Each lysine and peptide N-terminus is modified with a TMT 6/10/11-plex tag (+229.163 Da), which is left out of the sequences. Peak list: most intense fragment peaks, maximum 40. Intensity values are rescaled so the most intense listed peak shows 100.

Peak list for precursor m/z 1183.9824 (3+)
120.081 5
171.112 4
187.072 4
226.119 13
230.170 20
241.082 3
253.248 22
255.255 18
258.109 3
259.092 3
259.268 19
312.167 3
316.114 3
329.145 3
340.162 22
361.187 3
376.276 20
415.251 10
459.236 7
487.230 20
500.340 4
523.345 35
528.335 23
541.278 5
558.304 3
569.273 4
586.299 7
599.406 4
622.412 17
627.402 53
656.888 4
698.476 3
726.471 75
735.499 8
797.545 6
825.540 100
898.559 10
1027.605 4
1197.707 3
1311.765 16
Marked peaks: nothing assigned
Putative peptide: unknown

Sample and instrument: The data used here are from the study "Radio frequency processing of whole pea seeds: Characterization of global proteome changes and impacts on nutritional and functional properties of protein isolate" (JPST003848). This one is from Lathyrus oleraceus subsp. oleraceus. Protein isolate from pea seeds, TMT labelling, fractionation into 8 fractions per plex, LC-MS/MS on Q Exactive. Proteolysis was carried out with trypsin. Instrument for these spectra: Q Exactive.